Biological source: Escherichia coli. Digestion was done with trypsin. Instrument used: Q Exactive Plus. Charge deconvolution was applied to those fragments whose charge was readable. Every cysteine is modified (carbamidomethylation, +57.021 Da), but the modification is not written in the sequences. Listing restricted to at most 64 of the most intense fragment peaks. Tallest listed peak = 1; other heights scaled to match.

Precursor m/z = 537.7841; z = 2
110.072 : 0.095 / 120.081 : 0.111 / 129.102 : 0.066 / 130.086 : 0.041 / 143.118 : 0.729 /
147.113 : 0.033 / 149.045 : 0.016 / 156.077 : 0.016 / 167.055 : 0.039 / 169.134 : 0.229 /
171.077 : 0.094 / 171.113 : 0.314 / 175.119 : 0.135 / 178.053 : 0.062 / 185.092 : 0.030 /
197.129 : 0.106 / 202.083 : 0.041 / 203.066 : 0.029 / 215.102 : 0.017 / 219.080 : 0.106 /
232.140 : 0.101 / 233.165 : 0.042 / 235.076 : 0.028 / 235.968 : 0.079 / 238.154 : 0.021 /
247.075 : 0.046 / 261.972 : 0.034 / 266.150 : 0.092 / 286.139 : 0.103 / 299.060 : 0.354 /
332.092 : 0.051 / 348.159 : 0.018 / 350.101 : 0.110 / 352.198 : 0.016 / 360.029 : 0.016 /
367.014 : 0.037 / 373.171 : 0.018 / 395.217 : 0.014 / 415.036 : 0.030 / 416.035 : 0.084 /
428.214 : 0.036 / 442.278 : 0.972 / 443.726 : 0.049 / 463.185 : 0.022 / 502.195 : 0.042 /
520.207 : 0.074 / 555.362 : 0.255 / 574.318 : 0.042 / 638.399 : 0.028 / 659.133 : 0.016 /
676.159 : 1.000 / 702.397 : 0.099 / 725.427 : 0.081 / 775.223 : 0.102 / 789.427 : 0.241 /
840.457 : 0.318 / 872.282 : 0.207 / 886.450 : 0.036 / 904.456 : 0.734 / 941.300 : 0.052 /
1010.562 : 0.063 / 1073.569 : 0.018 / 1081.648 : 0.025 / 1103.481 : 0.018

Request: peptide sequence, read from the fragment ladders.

The precursor's neutral mass is 1073.554 Da, given m/z 537.7841 and charge 2+.

Stepping through the y ions from the C-terminus, beginning from water plus a proton (19.018):
y1 175.119: +156.101 = R
y2 232.140: +57.021 = G
y4 442.278: +210.138 = a gap (could be L/I + P, in either order)
y5 555.362: +113.084 = L/I
y6 702.397: +147.035 = M(+15.99)
y7 789.427: +87.030 = S
y8 904.456: +115.029 = D
Difference between MH+ and the last y ion: 170.10 = a gap (could be A + V, or G + L/I, in either order)

b ions read from the N-terminal end; the starting point is a proton (1.007):
b2 171.113: +170.106 = a gap (could be A + V, or G + L/I, in either order)
b3 286.139: +115.026 = D
b4 373.171: +87.032 = S
b5 520.207: +147.036 = M(+15.99)

These steps get as far as [gap 170.106]DSM(+15.99)L[gap 210.138]GR, leaving the gaps open. L = Leu or Ile.

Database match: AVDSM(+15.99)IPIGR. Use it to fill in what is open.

170.106: AV, 170.106 by calculation
210.138: PI, 210.137 by calculation
Total: 1073.554 Da calculated, 1073.554 Da from the precursor.

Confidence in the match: 99%
What each peak is: y4 = 442.278, y8 = 904.456, a2 = 143.118, y8-CH4SO = 840.457, b2 = 171.113, y5 = 555.362, y7 = 789.427, y1 = 175.119, internal-DSM(+15.99) = 350.101, b3 = 286.139, y2 = 232.140, y6 = 702.397, y7-CH4SO = 725.427, b5 = 520.207, internal-DSM(+15.99)-H2O = 332.092, y8-H2O(2+) = 443.726, b5-H2O = 502.195, y8-H2O = 886.450, internal-DS = 203.066, y6-CH4SO = 638.399, internal-SM(+15.99) = 235.076, internal-DSM(+15.99)I = 463.185, b4 = 373.171, internal-SM(+15.99)I = 348.159, internal-VD = 215.102, y7(2+) = 395.217